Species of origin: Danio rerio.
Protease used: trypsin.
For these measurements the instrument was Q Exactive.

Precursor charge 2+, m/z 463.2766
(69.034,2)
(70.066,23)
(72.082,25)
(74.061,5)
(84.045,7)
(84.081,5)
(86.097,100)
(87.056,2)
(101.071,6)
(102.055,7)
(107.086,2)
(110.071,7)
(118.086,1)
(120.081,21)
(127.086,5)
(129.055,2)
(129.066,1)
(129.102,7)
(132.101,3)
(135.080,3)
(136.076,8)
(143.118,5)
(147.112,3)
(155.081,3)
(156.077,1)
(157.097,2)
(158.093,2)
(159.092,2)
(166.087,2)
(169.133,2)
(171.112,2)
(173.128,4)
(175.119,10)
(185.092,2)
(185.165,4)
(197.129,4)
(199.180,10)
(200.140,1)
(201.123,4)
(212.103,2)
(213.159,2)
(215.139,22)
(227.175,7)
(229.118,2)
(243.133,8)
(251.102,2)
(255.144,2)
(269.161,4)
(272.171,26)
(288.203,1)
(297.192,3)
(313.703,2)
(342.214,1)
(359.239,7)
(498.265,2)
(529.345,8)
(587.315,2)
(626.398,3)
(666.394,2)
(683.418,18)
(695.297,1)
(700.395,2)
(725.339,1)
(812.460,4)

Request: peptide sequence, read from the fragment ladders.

From precursor m/z 463.2766 and charge 2+, the neutral mass comes to 924.539 Da.

y series | from C-terminus | start H2O + H+ (19.018):
y1 175.119: +156.101 = R
y2 288.203: +113.084 = L/I
y3 359.239: +71.036 = A
y5 529.345: +170.106 = a mass that would fit A + V, or G + L/I
y6 626.398: +97.053 = P
y7 683.418: +57.020 = G
y8 812.460: +129.042 = E
From the last y ion up to MH+: 113.09 = L/I

Reading, N- to C-terminus: LEGP[gap 170.106]ALR (unresolved stretches are given as masses). Mass does not tell L from I, so L stands for either.

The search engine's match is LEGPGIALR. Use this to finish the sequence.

- GI: calculated 170.106, observed 170.106
The peptide's calculated mass is 924.539 Da.

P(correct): 99%
Assigned peaks: 70.07 immonium P, 84.05 immonium E-H2O, 86.10 immonium L/I, 102.06 immonium E, 127.09 internal GP-CO, 143.12 internal GI-CO, 155.08 internal GP, 158.09 y_1-NH3, 171.11 internal GI, 175.12 y_1, 212.10 internal GPG, 215.14 a_2, 243.13 b_2, 288.20 y_2, 313.70 y_6^2+, 342.21 y_7^2+, 359.24 y_3, 529.35 y_5, 626.40 y_6, 666.39 y_7-NH3, 683.42 y_7, 812.46 y_8